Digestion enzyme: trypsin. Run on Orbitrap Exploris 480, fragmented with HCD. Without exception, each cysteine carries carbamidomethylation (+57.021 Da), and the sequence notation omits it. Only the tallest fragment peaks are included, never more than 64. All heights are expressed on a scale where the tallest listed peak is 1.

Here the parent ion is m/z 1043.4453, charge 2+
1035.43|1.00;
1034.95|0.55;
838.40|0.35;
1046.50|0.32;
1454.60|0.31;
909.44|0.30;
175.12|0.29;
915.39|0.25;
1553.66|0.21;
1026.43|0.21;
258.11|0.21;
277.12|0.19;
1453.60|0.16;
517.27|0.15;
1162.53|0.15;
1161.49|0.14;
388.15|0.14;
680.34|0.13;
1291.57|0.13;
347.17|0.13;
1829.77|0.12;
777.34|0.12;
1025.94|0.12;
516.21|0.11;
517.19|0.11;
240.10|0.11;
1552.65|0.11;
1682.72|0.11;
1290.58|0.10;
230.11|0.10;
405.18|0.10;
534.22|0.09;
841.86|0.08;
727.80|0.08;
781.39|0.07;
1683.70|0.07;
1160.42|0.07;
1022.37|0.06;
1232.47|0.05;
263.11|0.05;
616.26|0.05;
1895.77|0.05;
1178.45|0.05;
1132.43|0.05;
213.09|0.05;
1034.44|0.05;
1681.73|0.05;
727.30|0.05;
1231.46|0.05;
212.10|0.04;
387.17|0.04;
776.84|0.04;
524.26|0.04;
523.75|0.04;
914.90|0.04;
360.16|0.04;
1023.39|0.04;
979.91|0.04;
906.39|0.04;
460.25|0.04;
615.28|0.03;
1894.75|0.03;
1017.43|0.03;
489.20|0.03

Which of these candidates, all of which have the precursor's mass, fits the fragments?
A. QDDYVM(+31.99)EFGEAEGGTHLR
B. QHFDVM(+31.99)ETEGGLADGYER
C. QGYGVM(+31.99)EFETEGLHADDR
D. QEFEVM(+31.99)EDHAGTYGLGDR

D

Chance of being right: 0.90
Fragment ions:
* 175.12 = y1
* 230.11 = a2
* 240.10 = b2-H2O
* 258.11 = b2
* 263.11 = int VM(+31.99)
* 277.12 = int EF
* 347.17 = y3
* 387.17 = b3-H2O
* 388.15 = b3-NH3
* 405.18 = b3
* 460.25 = y4
* 516.21 = b4-H2O
* 517.19 = b4-NH3
* 517.27 = y5
* 523.75 = y10 2+
* 524.26 = y10 2+ 13C
* 534.22 = b4
* 615.28 = b5-H2O
* 616.26 = b5-NH3
* 680.34 = y6
* 727.30 = y13 2+
* 727.80 = y13 2+ 13C
* 776.84 = y14 2+
* 781.39 = y7
* 838.40 = y8
* 906.39 = y16-NH3 2+
* 909.44 = y9
* 914.90 = y16 2+
* 1022.37 = b8-H2O
* 1034.44 = precursor-H2O 2+
* 1046.50 = y10
* 1160.42 = b9-NH3
* 1231.46 = b10-NH3
* 1232.47 = b10-NH3 13C
* 1290.58 = y12
* 1291.57 = y12 13C
* 1453.60 = y13
* 1552.65 = y14
* 1681.73 = y15
* 1894.75 = b17-NH3
* 1895.77 = b17-NH3 13C